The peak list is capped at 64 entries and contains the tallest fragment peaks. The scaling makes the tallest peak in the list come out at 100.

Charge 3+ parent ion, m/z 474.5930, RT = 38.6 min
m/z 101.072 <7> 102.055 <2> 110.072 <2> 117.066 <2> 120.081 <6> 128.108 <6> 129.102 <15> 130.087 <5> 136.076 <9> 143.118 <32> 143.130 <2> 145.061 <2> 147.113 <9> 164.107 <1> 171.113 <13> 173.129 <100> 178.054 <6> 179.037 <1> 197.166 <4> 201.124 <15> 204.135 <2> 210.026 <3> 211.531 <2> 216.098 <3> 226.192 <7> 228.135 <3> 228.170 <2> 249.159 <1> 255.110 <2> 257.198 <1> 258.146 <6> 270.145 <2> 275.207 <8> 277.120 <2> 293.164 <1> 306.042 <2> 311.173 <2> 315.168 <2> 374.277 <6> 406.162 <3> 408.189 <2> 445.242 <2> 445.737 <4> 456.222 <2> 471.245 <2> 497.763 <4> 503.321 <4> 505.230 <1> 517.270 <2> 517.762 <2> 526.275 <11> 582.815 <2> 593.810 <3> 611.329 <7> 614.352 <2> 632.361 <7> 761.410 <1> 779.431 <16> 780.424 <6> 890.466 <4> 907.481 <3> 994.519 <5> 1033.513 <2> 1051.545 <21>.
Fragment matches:
y_1	147.113
y_2	275.207
y_3	374.277
y_4	503.321
y_5	632.361
y_6	779.431
y_7	907.481
y_8	994.519
y_8^2	497.763
y_9	1051.545
y_9^2	526.275
y_10^2	582.815
y_11^2	611.329
b_2	201.124
b_3	258.146
y_1-18	129.102
y_1-17	130.087
y_2-18	257.198
y_5-18	614.352
y_6-18	761.410
y_7-17	890.466
y_7-18^2	445.242
y_7-17^2	445.737
y_9-18^2	517.270
y_9-17^2	517.762
a_2	173.129
internal GS-28	117.066
internal LG-28	143.118
internal GS	145.061
internal LG	171.113
internal SQ	216.098
internal GLG	228.135
internal VK	228.170
internal FE	277.120
internal GLGS	315.168
internal FEE	406.162
internal FEEV	505.230
Imm-Q	101.072
Imm-E	102.055
Imm-F	120.081
Ranked matches:
1. SLGLGSQFEEVKK	0.99
Explained intensity: 83%
Bond coverage: 11 of 12
Precursor neutral mass: 1420.757 Da
Termini: one end was not made by the enzyme
Order not fixed by the main ion series: S1-L2

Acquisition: The protease used was trypsin. The fragmentation method was HCD, and the measurements were made on Q Exactive.